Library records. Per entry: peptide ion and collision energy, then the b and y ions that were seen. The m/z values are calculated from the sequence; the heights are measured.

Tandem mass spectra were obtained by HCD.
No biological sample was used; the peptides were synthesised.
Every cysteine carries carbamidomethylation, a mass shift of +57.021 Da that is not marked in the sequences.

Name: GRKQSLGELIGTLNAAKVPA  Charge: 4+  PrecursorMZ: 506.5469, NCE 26
187.108 420 y2
214.130 10 b2
278.676 30 y6^2
286.176 60 y3
335.698 90 y7^2
380.556 10 b11^3
392.240 30 y8^2
428.735 30 b8^2
471.274 50 y10^2
485.277 450 b9^2
489.947 10 b14^3
513.626 60 b15^3
527.816 70 y11^2
541.819 270 b10^2
556.345 170 y6
570.330 300 b11^2
604.019 20 y18^3
613.027 150 b18^3
620.854 999 b12^2
645.378 20 b19^3
670.399 190 b6
677.390 300 y14^2
734.418 130 b14^2
769.936 30 b15^2
783.472 10 y8
805.455 80 b16^2
856.464 10 b8
869.502 30 b17^2
969.548 20 b9
1082.632 10 b10

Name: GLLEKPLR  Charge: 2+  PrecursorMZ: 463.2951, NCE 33
171.113 240 b2
175.119 160 y1
257.179 50 y4^2
284.197 150 b3
288.203 20 y2
321.700 50 y5^2
378.242 360 y6^2
385.256 689 y3
413.239 30 b4
434.784 90 y7^2
513.351 689 y4
638.387 10 b6
642.393 999 y5
755.477 669 y6

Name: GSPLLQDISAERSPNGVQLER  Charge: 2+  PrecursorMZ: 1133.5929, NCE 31
175.119 310 y1
242.114 30 b3
304.162 50 y2
355.198 60 b4
417.246 40 y3
468.282 90 b5
545.304 30 y4
578.315 100 y10^2
596.340 30 b6
644.373 20 y5
701.394 40 y6
711.367 20 b7
721.871 20 y13^2
778.413 999 y14^2
783.400 30 b15^2
835.926 60 y15^2
899.956 30 y16^2
912.490 110 y8
999.522 130 y9
1061.566 80 y19^2
1111.563 50 b11
1155.623 50 y10
1267.664 80 b12
1354.696 50 b13
1355.703 20 y12
1721.882 40 b17

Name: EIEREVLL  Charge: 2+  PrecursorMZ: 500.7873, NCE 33
132.102 999 y1
243.134 290 b2
245.186 360 y2
657.320 350 b5
756.389 490 b6
758.441 280 y6
869.473 280 b7